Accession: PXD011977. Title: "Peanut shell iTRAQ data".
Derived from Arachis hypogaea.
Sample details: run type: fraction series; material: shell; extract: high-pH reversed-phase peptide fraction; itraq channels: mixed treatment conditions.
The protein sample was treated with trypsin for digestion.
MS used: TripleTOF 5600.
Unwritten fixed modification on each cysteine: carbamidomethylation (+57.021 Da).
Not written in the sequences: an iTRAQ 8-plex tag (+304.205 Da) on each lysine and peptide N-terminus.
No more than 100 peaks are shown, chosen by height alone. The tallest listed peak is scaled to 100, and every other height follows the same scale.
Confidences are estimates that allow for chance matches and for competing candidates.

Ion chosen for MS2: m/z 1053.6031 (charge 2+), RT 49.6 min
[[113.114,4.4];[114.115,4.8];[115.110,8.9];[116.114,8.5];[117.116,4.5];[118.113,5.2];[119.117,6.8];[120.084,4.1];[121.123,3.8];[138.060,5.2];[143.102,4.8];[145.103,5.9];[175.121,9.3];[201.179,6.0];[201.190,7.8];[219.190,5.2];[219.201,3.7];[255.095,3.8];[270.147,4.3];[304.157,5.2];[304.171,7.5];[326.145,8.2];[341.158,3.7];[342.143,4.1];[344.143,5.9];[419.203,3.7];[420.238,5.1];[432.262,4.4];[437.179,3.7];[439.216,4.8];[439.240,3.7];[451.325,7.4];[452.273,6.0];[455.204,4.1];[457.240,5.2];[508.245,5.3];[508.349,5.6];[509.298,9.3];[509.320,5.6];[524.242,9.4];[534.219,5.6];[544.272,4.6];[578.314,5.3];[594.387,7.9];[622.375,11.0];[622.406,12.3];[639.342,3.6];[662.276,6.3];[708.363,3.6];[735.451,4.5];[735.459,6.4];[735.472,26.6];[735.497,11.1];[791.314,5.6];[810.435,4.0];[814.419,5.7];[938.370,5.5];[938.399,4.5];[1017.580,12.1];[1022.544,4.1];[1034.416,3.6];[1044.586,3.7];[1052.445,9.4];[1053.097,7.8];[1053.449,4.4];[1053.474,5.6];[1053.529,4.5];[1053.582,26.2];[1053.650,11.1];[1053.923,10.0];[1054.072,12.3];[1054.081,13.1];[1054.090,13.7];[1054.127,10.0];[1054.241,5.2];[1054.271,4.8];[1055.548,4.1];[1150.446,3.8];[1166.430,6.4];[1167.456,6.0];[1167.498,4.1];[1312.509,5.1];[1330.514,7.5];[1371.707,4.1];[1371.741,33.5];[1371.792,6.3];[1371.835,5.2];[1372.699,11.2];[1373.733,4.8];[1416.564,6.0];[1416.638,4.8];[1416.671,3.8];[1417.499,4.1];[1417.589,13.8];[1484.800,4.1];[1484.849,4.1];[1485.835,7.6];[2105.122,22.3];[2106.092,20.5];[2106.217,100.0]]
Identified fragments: 175.121 y1, 432.262 y4, 708.363 y6, 1017.580 y9, 1371.741 y12, 1484.800 y13, 452.273 b1, 509.298 b2, 622.375 b3, 735.472 b4, 544.272 y5-NH3, 594.387 a3, 1044.586 prec-H2O 2+, 113.114 tag reporter, 114.115 tag reporter, 115.110 tag reporter, 116.114 tag reporter, 117.116 tag reporter, 118.113 tag reporter, 119.117 tag reporter
Assignment: FGIIPQEPVLFEGTVR
Conf.: 0.99
Theoretical neutral mass: 2105.1828 Da
Mass error: +4.2 ppm
Cleavages seen: 8 of 15
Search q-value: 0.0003
Observed mass: 2105.192 Da
Order taken from the database: P5-E7, P8-L10, F11-E12, G13-V15